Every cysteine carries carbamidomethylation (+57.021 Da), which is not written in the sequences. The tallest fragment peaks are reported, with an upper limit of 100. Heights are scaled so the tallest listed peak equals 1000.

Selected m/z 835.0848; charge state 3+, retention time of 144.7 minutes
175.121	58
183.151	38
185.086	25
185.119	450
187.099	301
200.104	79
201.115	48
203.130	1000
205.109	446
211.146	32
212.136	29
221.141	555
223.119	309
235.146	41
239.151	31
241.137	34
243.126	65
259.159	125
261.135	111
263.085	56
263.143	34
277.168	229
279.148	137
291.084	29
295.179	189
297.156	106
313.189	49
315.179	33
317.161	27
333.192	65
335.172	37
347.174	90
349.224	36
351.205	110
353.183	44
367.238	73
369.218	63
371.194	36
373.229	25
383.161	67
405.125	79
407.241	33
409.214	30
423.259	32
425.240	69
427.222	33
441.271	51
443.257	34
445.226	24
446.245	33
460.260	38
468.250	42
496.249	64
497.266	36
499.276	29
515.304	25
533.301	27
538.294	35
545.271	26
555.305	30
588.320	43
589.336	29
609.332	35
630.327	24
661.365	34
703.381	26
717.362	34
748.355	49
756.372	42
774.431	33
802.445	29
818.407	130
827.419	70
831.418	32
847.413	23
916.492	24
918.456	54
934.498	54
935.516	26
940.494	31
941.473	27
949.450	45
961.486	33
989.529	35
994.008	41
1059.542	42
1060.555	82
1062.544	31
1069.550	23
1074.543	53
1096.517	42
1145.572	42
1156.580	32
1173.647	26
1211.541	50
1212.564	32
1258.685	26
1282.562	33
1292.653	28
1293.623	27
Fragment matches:
175.121,y1 +R
373.229,y3 +PT
460.260,y4 +S
588.320,y5 +Q
717.362,y6 +E
818.407,y7 +T
949.450,y8 +M
1096.517,y9 +F
1211.541,y10 +D
1282.562,y11 +A
263.143,b2 +YV
661.365,b6
774.431,b7 +I
1074.543,b9 +WN
1292.653,b11 +FA
235.146,a2
Top hit: YVVGELIWNFADFMTEQSPTR - 90%
Molecular formula: C115H167N27O34S
Matched intensity: 9%
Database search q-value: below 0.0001
Source protein: Beta-glucuronidase (GUSB, P08236)
Taxon: Homo sapiens
Measured neutral mass: 2502.233 Da

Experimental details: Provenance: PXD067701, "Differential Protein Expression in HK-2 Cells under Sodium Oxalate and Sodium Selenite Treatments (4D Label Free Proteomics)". The biological source of the sample is Homo sapiens. Proteolysis: trypsin. Recorded with HCD fragmentation (instrument: Q Exactive).